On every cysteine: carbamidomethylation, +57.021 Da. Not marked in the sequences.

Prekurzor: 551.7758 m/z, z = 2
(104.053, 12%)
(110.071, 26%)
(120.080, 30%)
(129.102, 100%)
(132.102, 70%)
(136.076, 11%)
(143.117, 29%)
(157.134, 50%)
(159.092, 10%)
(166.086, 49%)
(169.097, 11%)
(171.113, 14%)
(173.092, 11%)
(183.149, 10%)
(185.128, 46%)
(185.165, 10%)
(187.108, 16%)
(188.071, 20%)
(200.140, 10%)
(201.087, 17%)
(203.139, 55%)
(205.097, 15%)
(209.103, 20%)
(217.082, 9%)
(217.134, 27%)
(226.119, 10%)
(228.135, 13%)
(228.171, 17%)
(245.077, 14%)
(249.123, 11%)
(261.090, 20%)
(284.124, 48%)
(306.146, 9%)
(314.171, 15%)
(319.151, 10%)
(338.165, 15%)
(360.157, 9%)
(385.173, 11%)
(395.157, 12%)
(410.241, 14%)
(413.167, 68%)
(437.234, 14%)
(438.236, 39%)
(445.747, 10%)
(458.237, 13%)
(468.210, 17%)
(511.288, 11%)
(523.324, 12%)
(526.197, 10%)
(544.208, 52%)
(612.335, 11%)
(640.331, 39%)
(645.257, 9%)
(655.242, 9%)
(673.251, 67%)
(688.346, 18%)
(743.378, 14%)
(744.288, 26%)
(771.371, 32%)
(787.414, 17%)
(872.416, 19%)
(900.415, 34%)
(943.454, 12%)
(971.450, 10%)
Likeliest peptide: KVPADEMEAL (confidence 99%)
Mods: none
Molecular formula: C47H79N11O17S
Precursor error: -0.5 ppm
Matched intensity: 43%
Source protein: Rab GDP dissociation inhibitor (gdi-1, Q2V4S2)
Location: 119-128
Measured neutral mass: 1101.537 Da
Residues whose order the peaks leave open: K1-V2, P3-D5
Assigned peaks:
104.053 M immonium
132.102 y1
185.128 y2-H2O
203.139 y2
228.171 b2
284.124 int PAD
314.171 y3-H2O
413.167 int PADE
511.288 b5
544.208 int PADEM
612.335 a6
640.331 b6
673.251 int PADEME
743.378 a7
771.371 b7
872.416 a8
900.415 b8
943.454 a9
971.450 b9

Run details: Origin (species): Caenorhabditis elegans. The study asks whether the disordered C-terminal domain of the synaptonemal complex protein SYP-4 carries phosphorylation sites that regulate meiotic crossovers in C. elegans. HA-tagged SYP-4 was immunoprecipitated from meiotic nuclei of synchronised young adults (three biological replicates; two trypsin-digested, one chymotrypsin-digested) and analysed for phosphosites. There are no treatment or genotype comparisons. Conditions of this sample: strain: syp-4::ha(ie29); gfp::cosa-1(meIs8); genotype: HA-tagged SYP-4, GFP-tagged COSA-1; material: meiotic nuclei from germline; time: young adult (48 hours after L1); medium: peptone-enriched nematode growth medium with E. coli OP50; treatment: bait: anti-HA antibody (SYP-4::HA); extract: anti-HA immunoprecipitation, in-gel digestion. Peptides were generated by digestion with chymotrypsin.